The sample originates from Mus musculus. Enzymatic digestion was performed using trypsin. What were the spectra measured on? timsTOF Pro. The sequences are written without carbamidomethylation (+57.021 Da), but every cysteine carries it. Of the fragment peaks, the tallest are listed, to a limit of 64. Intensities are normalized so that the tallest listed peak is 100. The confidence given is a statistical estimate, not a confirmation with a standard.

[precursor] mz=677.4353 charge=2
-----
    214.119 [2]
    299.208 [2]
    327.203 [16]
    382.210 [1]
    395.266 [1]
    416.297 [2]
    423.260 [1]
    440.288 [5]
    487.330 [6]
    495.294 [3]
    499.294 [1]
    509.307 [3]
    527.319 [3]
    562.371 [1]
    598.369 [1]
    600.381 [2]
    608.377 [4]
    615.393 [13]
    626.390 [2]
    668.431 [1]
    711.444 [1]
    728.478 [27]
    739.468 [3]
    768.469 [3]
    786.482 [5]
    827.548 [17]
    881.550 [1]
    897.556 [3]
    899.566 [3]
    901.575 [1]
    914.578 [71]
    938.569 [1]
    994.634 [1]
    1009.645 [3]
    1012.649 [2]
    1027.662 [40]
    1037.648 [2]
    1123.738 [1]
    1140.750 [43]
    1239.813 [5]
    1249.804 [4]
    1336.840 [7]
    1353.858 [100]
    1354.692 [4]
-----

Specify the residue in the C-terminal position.
Lysine, written K.

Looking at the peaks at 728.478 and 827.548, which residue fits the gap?
Observed 99.070, residue mass 99.068, matched to valine (V).

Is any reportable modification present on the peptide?
Modifications to report: none.

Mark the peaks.
1353.86 prec | 914.58 y8 | 1140.75 y10 | 1027.66 y9 | 728.48 y6 | 827.55 y7 | 327.20 b3 | 615.39 y5 | 487.33 y4 | 440.29 b4 | 1239.81 y11 | 608.38 b6-H2O | 739.47 b7 | 509.31 b5-H2O | 897.56 y8-NH3 | 1009.65 y9-H2O | 527.32 b5 | 626.39 b6 | 416.30 y3 | 214.12 b2 | 299.21 a3 | 562.37 y10-NH3 2+ | 598.37 y5-NH3 | 711.44 y6-NH3 | 668.43 prec-H2O 2+ | 423.26 b4-NH3 | 938.57 b9

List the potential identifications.
NVLISVLQAIRK
Confidence: 0.99
Other candidates: none

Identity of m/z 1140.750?
What appears at m/z 1140.750 is y10, namely the last 10 residues (LISVLQAIRK), charge 1+.

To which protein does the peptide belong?
Cytoplasmic FMR1-interacting protein 2 (Cyfip2, Q5SQX6), residues 504 to 515.